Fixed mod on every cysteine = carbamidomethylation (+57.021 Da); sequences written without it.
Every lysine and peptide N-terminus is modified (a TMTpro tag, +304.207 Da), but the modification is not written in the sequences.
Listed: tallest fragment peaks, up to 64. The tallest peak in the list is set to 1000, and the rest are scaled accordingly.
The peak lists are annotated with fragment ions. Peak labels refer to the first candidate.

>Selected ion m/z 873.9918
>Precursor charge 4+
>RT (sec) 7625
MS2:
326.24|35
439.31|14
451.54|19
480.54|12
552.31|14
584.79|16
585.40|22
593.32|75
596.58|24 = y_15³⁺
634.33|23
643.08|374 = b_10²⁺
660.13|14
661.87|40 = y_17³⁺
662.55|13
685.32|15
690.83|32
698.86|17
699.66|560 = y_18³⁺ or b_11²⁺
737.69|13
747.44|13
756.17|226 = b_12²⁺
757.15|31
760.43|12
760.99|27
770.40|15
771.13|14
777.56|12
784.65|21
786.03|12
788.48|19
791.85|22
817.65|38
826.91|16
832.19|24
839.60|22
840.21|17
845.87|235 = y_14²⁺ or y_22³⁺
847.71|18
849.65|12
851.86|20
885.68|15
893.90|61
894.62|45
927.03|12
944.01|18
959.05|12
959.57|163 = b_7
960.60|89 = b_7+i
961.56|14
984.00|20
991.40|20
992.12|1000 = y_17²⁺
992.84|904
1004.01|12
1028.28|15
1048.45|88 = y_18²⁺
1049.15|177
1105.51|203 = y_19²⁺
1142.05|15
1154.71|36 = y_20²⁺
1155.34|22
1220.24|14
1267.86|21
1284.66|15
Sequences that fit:
#1 IADLAGNPEVILPVPAFNVINGGSHAGNK	good
Calculated monoisotopic mass: 3491.9386 Da | Error: -0.1 ppm | Matched intensity: 59% | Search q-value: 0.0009 | Termini: one end was not made by the enzyme | Order not shown by the fragments: I1-N7, P8-E9, P13-V14, P15-K29

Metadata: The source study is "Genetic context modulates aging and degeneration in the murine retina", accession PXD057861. This one is from Mus musculus. Sample conditions: material: retina; mixed conditions: nine mouse strains at 4, 12 and 18 months, both sexes, plus pooled carrier channel. The protein sample was treated with trypsin for digestion. Mass spectrometer: Orbitrap Eclipse. Fragmentation method: CID. MS2 resolution: low (0.5 m/z tolerance).